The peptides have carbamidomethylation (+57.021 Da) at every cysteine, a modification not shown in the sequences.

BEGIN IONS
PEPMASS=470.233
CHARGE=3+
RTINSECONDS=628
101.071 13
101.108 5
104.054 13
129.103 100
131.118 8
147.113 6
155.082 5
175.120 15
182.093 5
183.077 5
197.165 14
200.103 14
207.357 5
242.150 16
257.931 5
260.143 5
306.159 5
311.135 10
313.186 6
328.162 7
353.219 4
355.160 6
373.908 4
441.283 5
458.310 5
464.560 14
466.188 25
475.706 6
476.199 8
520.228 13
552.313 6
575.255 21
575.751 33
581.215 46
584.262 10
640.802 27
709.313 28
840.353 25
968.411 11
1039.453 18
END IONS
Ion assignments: y1 +R = 175.120; y2 +M = 306.159; y3 +C = 466.188; y4 +D = 581.215; y5 +K = 709.313; y5^2 = 355.160; y6 +M = 840.353; y7 +Q = 968.411; y8 +A = 1039.453; y8^2 = 520.228; y9^2 +Q = 584.262; y10^2 +L = 640.802; b4 = 441.283; y7-18^2 = 475.706; y7-17^2 = 476.199; y9-18^2 = 575.255; y9-17^2 = 575.751; b3-17 = 353.219; b5-17 = 552.313; a1 = 101.108; parent-17^3 = 464.560; int(QA) = 200.103; int(LQ) = 242.150; int(MK) = 260.143; int(LQA) = 313.186; int(QAQ) = 328.162; imm(Q) = 101.071; imm(M) = 104.054
Peptide: KLQAQMKDCMR
Estimated confidence: 99%
Chemical formula: C56H101N19O17S3; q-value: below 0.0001; Protein match: Myosin-9 (MYH9, P35579); Residues: 1642-1652; Protein's organism: Homo sapiens; Order taken from the database: none

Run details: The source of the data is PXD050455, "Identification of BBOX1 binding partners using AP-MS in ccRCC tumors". Organism of origin: Homo sapiens. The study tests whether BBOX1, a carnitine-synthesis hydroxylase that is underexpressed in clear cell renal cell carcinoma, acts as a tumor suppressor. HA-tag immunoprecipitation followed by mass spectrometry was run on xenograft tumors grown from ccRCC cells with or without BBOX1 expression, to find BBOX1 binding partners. The peptides result from digestion with trypsin. The fragmentation method was HCD, and the measurements were made on Q Exactive HF.